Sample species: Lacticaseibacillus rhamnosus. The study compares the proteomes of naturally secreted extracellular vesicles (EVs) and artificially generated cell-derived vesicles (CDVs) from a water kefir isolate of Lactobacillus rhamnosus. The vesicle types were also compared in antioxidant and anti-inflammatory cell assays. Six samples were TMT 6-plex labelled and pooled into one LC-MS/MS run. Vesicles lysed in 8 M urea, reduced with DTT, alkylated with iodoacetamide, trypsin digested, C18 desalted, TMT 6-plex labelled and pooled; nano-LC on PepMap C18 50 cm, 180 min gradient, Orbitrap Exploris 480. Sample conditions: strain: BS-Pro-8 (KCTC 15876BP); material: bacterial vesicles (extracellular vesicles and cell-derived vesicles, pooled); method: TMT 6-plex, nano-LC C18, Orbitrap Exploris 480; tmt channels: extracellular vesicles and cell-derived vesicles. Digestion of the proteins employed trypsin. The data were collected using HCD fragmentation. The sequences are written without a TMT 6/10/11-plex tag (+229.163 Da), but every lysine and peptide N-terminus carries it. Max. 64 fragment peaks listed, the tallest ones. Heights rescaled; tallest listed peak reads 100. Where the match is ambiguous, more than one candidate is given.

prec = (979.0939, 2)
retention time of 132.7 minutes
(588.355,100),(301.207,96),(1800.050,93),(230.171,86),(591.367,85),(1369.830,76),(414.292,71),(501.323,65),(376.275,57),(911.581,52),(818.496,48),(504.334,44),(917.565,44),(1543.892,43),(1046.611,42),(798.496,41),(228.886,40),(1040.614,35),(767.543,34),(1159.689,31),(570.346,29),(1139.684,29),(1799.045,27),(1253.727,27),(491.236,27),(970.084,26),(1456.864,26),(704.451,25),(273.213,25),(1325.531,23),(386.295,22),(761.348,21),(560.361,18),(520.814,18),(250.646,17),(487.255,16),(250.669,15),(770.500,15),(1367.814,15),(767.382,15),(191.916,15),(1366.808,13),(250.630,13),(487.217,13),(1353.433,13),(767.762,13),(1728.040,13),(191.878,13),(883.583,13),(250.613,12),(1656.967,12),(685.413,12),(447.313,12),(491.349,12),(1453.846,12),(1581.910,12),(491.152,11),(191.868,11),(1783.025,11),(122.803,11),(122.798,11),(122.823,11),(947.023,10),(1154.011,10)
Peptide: AISSPLLEVNISGAK
Probability: 99%
Calculated monoisotopic mass: 1956.1661 Da
Precursor error: +3.6 ppm
Share of listed intensity explained: 71%
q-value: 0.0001
Protein: Cell division protein FtsZ (ftsZ, A0A508Z3R2)
Protein's organism: Lacticaseibacillus rhamnosus
Measured neutral mass: 1956.173 Da
Order not shown by the fragments: none
Fragment assignments: 230.171 intact tag; 273.213 a1; 301.207 b1; 376.275 y1; 386.295 a2; 414.292 b2; 447.313 y2; 501.323 b3; 504.334 y3; 560.361 a4; 570.346 b4-H2O; 588.355 b4; 591.367 y4; 685.413 b5; 704.451 y5; 770.500 a6; 798.496 b6; 818.496 y6; 883.583 a7; 911.581 b7; 917.565 y7; 970.084 prec-H2O^2; 1040.614 b8; 1046.611 y8; 1139.684 b9; 1159.689 y9; 1253.727 b10; 1366.808 b11; 1367.814 b11 iso1; 1369.830 y11; 1453.846 b12; 1456.864 y12; 1543.892 y13; 1581.910 b14; 1656.967 y14